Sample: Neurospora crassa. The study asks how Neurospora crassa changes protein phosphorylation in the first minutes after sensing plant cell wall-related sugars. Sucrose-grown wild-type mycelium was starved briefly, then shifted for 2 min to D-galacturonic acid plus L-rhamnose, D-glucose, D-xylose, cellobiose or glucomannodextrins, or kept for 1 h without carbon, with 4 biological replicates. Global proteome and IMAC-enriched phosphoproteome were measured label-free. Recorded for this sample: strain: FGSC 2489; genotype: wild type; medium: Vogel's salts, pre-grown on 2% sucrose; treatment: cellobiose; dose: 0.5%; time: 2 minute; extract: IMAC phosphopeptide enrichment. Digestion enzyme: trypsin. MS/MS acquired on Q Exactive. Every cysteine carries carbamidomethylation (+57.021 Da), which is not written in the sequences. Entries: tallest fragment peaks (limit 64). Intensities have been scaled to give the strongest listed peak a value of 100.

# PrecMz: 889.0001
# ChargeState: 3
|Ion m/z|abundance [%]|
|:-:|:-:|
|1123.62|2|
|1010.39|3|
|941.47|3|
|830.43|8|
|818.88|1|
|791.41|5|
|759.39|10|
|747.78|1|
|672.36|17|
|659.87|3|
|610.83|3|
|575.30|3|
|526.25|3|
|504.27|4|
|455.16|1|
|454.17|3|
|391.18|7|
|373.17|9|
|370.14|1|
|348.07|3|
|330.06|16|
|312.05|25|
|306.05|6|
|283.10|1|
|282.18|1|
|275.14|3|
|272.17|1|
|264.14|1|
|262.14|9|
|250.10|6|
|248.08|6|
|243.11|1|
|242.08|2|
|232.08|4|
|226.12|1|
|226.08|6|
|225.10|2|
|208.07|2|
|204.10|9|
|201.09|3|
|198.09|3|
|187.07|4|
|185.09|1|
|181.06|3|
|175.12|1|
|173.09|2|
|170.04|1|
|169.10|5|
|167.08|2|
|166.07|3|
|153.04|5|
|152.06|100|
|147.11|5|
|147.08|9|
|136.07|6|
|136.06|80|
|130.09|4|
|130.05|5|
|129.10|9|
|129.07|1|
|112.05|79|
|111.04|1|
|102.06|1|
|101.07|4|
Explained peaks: y1 (147.11) | y2 (262.14) | y3 (391.18) | y4 (504.27) | y5 (575.30) | y6 (672.36) | y7 (759.39) | y8 (830.43) | b2 (243.11) | y1-H2O (129.10) | y1-NH3 (130.09) | y3-H2O (373.17) | y9-NH3 (941.47) | b2-H2O (225.10) | b2-NH3 (226.08) | b3-NH3 (283.10) | b5-H2O (454.17) | b5-NH3 (455.16) | a1 (101.07) | imm(E) (102.06)
Candidate sequences:
* QNGGDKEGS(ph)GDENGS(ph)DQASPAIEDK 90%
Mods: phosphorylation on S9 and phosphorylation on S15 | Elemental formula: C97H155N31O53P2 | Mass error: -2.9 ppm | Backbone bonds with an ion: 9 of 24 | Source protein: Eukaryotic translation initiation factor 5 (NCU00366, Q7RYU2) | Neutral mass: 2663.978 Da | Residues the ladder does not order: Q1-N2, G3-Q17